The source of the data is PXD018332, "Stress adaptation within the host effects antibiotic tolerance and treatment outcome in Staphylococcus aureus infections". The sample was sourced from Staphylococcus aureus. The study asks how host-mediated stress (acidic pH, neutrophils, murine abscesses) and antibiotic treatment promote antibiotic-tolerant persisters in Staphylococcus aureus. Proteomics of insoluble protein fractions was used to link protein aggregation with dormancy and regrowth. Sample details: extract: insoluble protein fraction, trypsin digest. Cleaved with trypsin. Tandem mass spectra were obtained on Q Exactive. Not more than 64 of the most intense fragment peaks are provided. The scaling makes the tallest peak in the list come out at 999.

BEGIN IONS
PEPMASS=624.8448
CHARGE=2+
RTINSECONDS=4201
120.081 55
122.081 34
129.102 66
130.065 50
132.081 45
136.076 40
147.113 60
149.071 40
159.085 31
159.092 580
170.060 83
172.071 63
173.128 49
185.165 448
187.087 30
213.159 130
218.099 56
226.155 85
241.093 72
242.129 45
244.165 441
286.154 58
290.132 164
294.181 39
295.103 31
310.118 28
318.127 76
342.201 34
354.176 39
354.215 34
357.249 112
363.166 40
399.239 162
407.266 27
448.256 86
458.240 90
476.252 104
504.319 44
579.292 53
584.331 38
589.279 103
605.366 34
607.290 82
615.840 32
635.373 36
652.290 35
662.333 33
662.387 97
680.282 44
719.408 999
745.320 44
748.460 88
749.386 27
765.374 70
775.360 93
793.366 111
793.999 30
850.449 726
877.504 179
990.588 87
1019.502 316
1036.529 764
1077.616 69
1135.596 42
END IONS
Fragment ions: 147.113: y1, 244.165: y2, 357.249: y3, 504.319: y4, 605.366: y5, 662.387: y6, 719.408: y7, 850.449: y8, 1036.529: y9, 1135.596: y10, 213.159: b2, 399.239: b3, 129.102: y1-18, 226.155: y2-18, 294.181: y5-18^2, 1019.502: y9-17, 185.165: a2, 615.840: precursor-18^2, 286.154: VW internal, 290.132: WM-28 internal, 318.127: WM internal, 363.166: GGTF internal, 120.081: immonium F, 159.092: immonium W
First choice: LVWMGGTFLPK (99%)
PTMs: none | Calculated monoisotopic mass: 1247.6737 Da | Matched intensity: 71% | Neutral mass: 1247.675 Da | Stretches of unproven order: none